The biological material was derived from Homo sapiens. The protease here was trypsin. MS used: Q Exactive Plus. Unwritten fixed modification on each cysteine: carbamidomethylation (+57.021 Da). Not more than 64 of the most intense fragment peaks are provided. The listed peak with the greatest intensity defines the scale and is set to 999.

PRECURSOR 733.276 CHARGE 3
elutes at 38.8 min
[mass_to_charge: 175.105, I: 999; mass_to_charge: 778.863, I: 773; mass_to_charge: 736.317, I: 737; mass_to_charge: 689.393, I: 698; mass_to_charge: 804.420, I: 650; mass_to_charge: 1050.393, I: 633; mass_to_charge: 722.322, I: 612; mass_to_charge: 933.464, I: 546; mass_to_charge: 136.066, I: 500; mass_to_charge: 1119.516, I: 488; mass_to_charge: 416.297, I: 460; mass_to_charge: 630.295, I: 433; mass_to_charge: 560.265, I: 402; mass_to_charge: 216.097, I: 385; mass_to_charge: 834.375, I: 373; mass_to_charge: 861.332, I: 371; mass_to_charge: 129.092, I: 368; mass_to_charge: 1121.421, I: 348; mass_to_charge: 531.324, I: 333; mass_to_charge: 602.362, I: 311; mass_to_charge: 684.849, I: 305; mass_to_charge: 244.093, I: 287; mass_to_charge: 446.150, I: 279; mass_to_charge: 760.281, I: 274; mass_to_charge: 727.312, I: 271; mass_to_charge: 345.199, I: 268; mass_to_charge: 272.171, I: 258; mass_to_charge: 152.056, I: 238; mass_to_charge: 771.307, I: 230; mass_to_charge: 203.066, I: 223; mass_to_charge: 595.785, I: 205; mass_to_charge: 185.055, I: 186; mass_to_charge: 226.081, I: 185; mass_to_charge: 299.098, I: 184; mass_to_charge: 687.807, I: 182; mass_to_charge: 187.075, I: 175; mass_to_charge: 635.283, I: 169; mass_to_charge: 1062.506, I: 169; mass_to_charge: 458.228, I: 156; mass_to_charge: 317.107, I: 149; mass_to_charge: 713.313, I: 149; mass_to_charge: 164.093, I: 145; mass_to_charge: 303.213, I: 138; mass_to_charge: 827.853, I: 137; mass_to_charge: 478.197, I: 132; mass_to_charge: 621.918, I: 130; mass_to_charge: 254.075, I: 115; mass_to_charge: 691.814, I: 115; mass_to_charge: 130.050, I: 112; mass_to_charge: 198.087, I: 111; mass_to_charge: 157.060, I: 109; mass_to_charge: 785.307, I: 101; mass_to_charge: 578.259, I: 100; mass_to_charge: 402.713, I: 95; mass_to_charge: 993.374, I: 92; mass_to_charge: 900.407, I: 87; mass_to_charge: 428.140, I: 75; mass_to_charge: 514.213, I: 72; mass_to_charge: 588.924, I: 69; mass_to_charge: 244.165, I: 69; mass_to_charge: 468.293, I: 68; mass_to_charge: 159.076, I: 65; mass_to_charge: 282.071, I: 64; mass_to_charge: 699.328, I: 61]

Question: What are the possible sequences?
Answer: DSNELS(ph)DS(ph)AGEEDSADLKR, 99%

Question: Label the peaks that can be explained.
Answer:
* 159.076 = SA internal
* 185.055 = b(2)-H2O+
* 203.066 = b(2)+
* 216.097 = NE-CO internal
* 226.081 = NE-H2O internal
* 244.093 = NE internal
* 299.098 = b(3)-H2O+
* 303.213 = y(2)+
* 317.107 = b(3)+
* 345.199 = y(6)++
* 402.713 = y(7)++
* 416.297 = y(3)+
* 428.140 = b(4)-H2O+
* 446.150 = b(4)+
* 458.228 = y(8)-H2O++
* 531.324 = y(4)+
* 560.265 = y(10)++
* 595.785 = y(11)++
* 602.362 = y(5)+
* 630.295 = y(12)-H3PO4++
* 687.807 = y(13)-H3PO4++
* 689.393 = y(6)+
* 771.307 = y(14)-H3PO4++
* 804.420 = y(7)+
* 827.853 = y(15)-H3PO4++
* 933.464 = y(8)+
* 1062.506 = y(9)+
* 1119.516 = y(10)+

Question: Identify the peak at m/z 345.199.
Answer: The signal at m/z 345.199 corresponds to y(6)++, namely the last 6 residues (SADLKR), charge 2+.

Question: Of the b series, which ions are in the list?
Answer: b2, b3 and b4.